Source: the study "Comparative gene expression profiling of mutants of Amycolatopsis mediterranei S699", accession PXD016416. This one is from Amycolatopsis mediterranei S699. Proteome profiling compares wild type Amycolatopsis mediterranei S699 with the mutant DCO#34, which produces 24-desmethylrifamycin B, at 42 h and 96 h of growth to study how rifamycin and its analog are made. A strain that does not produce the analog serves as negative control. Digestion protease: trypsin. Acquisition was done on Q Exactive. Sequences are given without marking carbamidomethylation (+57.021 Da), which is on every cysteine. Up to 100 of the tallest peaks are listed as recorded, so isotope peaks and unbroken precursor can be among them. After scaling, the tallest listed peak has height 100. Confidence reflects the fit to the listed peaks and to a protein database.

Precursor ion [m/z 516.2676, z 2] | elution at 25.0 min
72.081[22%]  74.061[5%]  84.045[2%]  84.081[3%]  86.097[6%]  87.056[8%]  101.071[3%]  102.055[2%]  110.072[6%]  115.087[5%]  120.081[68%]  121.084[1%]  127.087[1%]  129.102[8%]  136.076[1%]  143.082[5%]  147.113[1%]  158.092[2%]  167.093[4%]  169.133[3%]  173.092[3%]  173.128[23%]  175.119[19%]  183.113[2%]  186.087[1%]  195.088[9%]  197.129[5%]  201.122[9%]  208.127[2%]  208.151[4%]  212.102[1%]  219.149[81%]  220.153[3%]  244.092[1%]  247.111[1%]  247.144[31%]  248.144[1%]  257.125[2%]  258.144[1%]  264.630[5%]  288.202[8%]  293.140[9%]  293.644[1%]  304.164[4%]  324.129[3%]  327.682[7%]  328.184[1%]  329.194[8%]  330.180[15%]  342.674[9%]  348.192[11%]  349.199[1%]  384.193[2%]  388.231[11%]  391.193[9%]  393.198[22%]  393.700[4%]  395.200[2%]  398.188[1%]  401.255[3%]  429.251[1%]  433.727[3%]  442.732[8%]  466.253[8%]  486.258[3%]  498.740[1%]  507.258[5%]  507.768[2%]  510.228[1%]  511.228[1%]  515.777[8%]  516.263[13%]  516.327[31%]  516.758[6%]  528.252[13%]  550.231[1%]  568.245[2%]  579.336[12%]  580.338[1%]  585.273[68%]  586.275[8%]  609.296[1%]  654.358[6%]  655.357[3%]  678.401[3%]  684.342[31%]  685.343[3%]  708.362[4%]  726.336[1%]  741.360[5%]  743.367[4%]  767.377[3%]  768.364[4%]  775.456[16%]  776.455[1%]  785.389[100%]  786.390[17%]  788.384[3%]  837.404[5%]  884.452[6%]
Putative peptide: FVTVGHSER (near certain)
Formula: C45H70N14O14
Theoretical neutral mass: 1030.5196 Da
Precursor mass error: +1.0 ppm
Matched intensity: 74%
Bonds covered: 8 of 8
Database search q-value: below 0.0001
Protein: Triosephosphate isomerase (tpiA, A0A9R0U818)
Taxon: Amycolatopsis mediterranei
Observed mass: 1030.521 Da
Order taken from the database: none
Interpreted peaks: 785.39: y7, 219.15: a2, 585.27: y5, 120.08: F immonium, 684.34: y6, 247.14: b2, 173.13: internal VT-28, 393.20: y7(2+), 72.08: V immonium, 175.12: y1, 786.39: y7 13C, 330.18: b3-18, 516.26: precursor(2+), 528.25: y4, 348.19: b3, 293.14: y5(2+), 342.67: y6(2+), 201.12: internal VT, 195.09: internal GH, 391.19: y3, 586.28: y5 13C, 442.73: y8(2+), 884.45: y8, 110.07: H immonium, 507.26: precursor-18(2+), 264.63: y4(2+), 74.06: T immonium, 768.36: y7-17, 304.16: y2, 167.09: internal GH-28, 393.70: y7(2+) 13C, 433.73: y8-18(2+), 220.15: a2 13C, 685.34: y6 13C, 767.38: y7-18, 384.19: y7-18(2+), 395.20: internal TVGH, 568.25: y5-17, 183.11: internal VT-18, 84.05: E-18 immonium, 102.06: E immonium, 158.09: y1-17, 293.64: y5(2+) 13C, 349.20: b3 13C, 429.25: b4-18, 121.08: F immonium 13C, 248.14: b2 13C, 511.23: y4-17, 258.14: internal TVG
Likely also present: AANPVIHPGR/2 at m/z 516.29, with 143.08: b2, 257.13: b3, 329.19: y3, 466.25: y4, 579.34: y5, 678.40: y6, 775.46: y7